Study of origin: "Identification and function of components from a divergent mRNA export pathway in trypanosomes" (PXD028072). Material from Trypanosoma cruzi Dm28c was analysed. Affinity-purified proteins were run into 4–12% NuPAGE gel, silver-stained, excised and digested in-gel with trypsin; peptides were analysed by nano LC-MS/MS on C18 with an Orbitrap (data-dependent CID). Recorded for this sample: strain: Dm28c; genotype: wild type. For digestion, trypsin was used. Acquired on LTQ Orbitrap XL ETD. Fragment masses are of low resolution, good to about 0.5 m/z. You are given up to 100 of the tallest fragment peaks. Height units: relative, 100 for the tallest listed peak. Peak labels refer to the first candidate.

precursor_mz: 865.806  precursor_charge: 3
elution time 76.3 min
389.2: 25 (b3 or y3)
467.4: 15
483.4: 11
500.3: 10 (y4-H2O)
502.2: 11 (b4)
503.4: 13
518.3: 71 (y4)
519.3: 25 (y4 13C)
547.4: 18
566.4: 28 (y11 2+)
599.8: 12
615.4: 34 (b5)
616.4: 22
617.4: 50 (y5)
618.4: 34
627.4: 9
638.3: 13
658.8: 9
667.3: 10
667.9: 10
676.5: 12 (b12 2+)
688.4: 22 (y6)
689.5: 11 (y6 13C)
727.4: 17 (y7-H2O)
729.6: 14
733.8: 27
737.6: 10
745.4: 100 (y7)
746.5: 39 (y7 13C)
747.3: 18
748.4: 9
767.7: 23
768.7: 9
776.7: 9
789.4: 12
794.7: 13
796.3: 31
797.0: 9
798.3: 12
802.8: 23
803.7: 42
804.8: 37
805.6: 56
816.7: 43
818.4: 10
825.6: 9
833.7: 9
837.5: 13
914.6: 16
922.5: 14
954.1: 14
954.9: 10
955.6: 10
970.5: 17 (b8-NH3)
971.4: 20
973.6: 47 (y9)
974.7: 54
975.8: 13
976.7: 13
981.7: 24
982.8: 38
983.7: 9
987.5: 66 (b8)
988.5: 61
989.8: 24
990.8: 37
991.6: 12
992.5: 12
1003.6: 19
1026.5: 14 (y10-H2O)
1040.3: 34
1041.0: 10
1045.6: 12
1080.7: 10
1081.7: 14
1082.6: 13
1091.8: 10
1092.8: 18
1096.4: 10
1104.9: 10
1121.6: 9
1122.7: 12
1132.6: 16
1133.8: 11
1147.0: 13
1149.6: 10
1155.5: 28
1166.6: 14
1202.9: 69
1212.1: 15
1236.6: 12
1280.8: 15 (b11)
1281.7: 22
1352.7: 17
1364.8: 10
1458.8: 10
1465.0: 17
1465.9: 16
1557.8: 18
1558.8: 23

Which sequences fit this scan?
LFQLINEEPPVALSAIDGAVETIR
ID confidence: high, 99%
Other contenders: none found

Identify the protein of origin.
Nuclear segregation protein (TCDM_00418, V5BS50), residues 409 to 432.

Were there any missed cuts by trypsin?
Missed cleavages: none.